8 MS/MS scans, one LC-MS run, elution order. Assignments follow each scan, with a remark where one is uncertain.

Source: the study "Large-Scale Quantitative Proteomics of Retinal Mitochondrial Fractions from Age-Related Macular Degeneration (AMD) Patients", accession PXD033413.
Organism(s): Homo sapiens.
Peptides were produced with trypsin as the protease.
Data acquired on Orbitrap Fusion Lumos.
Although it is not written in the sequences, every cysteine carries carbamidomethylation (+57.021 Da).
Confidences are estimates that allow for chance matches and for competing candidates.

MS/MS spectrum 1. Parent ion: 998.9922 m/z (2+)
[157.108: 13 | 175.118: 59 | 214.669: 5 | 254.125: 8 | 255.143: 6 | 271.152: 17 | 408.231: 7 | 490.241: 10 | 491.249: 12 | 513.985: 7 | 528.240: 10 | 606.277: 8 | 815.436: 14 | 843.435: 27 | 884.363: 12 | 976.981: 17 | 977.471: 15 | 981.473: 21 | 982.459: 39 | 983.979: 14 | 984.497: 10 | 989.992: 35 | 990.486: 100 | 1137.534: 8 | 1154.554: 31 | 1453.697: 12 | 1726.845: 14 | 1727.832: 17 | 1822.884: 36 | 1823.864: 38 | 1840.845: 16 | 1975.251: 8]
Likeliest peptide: RNPSSSTLPGGGVQNPSADR
Confidence: 0.60
Alternative assignments: nothing close
Fragment assignments:
mz,ion
157.108,y1-H2O+
175.118,y1+
254.125,b2-NH3+
271.152,b2+
528.240,y5-NH3+
815.436,a8+
843.435,b8+
982.459,y10-H2O+
989.992,p-H2O++
990.486,p-NH3++
1137.534,y12-NH3+
1154.554,y12+
1726.845,y18+
1822.884,b19+
1823.864,y19-NH3+
1840.845,y19+

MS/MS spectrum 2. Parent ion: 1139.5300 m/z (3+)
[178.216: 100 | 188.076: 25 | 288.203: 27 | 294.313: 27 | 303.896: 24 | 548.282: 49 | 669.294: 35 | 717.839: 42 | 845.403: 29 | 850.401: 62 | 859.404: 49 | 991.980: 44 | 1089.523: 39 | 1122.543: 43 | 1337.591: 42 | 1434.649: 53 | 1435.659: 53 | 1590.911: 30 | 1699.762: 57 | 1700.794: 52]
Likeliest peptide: RRPHKEEEEEAYYPPAPPPYSETDSQASR
Confidence: 0.60
Alternative assignments: nothing close
Fragment assignments:
mz,ion
548.282,y5+
669.294,y12++
717.839,y13++
850.401,y16++
859.404,b13++
991.980,b16++
1337.591,y12+
1434.649,y13+
1435.659,y25++
1699.762,y16+
1700.794,b13-NH3+

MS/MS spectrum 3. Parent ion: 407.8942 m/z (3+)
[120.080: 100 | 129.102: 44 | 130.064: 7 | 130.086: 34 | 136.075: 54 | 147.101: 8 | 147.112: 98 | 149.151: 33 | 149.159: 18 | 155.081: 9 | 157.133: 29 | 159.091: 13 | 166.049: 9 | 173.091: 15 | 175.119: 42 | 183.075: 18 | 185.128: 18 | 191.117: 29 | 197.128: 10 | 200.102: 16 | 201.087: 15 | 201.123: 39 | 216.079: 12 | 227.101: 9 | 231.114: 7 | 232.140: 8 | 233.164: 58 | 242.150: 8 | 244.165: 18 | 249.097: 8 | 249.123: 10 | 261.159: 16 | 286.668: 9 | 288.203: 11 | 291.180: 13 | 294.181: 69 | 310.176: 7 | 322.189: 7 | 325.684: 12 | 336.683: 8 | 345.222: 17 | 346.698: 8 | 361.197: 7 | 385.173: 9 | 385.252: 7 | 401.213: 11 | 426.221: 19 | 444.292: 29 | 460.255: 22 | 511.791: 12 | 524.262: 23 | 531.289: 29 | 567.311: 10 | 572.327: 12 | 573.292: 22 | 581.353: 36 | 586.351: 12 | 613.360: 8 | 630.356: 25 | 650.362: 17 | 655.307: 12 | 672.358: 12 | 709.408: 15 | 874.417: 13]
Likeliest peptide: AQAELQHVLGR
Confidence: 0.99
Alternative assignments: nothing close
Molecular formula: C52H88N18O16
Error: -1.5 ppm
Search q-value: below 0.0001
Fragment assignments:
mz,ion
175.119,y1+
183.075,b2-NH3+
200.102,b2+
232.140,y2+
291.180,y5++
345.222,y3+
346.698,y6-NH3++
444.292,y4+
511.791,y9++
567.311,y10-NH3++
581.353,y5+
709.408,y6+
Probably co-isolated: AFESDVFHNR (3+), giving y3+ 426.221, y4+ 573.292, y5+ 672.358, y7+ 874.417

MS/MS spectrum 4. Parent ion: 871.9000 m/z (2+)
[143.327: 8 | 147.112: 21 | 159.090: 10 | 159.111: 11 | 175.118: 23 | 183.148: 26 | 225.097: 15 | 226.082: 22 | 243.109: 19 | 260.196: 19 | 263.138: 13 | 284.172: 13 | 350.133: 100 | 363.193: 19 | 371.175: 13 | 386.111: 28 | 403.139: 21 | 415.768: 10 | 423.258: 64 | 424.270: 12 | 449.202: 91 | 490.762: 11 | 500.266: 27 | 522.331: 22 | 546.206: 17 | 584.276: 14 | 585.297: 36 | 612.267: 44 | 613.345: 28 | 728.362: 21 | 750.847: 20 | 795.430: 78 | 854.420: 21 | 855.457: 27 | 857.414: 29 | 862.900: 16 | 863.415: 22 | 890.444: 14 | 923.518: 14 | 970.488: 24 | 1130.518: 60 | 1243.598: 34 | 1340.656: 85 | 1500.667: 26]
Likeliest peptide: QNCPICLEDIHTSR
Confidence: 0.99
Alternative assignments: nothing close
Molecular formula: C70H115N23O25S2
Error: -1.2 ppm
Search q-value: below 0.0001
Fragment assignments:
mz,ion
175.118,y1+
225.097,b2-H2O+
226.082,b2-NH3+
243.109,b2+
363.193,y3+
371.175,int(CPI)
386.111,b3-NH3+
403.139,b3+
500.266,y4+
613.345,y5+
728.362,y6+
750.847,y12++
857.414,y7+
862.900,p-H2O++
970.488,y8+
1130.518,y9+
1243.598,y10+
1340.656,y11+
1500.667,y12+

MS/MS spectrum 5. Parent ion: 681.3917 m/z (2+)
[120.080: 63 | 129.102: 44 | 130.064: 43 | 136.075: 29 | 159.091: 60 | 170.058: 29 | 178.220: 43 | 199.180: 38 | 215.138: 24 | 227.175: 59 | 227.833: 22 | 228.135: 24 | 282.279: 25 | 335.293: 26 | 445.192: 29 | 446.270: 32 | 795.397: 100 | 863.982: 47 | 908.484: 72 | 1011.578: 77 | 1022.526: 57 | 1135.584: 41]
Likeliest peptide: LLLNLSFDTGLR
Confidence: 0.90
Alternative assignments: nothing close
Molecular formula: C62H104N16O18
Error: -1.9 ppm
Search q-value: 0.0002
Fragment assignments:
mz,ion
120.080,immonium F
199.180,a2+
227.175,b2+
228.135,int(LN)
446.270,y4+
795.397,y7+
908.484,y8+
1022.526,y9+

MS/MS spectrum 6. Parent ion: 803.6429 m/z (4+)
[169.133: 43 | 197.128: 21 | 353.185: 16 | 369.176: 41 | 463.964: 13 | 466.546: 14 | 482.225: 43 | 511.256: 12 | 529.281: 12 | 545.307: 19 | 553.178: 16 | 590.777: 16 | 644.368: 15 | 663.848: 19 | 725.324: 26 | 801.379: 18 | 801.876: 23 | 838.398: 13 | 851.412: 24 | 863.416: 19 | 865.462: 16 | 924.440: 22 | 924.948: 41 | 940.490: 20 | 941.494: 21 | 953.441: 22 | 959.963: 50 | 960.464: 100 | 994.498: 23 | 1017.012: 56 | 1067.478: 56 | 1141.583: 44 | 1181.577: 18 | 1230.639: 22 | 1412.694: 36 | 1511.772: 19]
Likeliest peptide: [Gln->pyro-Glu]-QNRDEVLDNLLAFVCDIRPEIHENYR
Confidence: 0.90
Alternative assignments: nothing close
Molecular formula: C139H215N41O45S
Error: -2.8 ppm
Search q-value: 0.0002
Fragment assignments:
mz,ion
590.777,b10++
663.848,y10++
725.324,b6+
801.379,y12++
801.876,y12++ M+1
838.398,b7+
924.440,y14++
924.948,y14++ M+1
953.441,b8+
959.963,y15++
960.464,y7+
1067.478,b9+
1511.772,b13+

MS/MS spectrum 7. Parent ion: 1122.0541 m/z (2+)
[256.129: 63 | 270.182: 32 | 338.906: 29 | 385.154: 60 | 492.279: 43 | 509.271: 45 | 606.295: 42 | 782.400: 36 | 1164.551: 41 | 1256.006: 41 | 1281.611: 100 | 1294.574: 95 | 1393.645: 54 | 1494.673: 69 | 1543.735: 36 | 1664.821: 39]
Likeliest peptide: [Gln->pyro-Glu]-QLVPASGLTVMDLEAEGTCLR
Confidence: 0.90
Alternative assignments: nothing close
Molecular formula: C95H159N25O33S2
Error: -1.7 ppm
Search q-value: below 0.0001
Fragment assignments:
mz,ion
256.129,int(PAS)
492.279,b5+
606.295,y5+
1294.574,y11+
1393.645,y12+
1494.673,y13+
1664.821,y15+

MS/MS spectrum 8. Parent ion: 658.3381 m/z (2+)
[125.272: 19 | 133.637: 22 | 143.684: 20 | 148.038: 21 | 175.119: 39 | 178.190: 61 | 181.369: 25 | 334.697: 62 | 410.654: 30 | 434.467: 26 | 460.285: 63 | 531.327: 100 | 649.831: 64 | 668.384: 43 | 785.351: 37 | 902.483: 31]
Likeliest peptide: REGAQNEVEKR
Confidence: 0.90
Alternative assignments: nothing close
Molecular formula: C52H90N20O20
Error: -1.8 ppm
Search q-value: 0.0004
Fragment assignments:
mz,ion
175.119,y1+
531.327,y4+
649.831,p-NH3++
785.351,b7+
902.483,y7+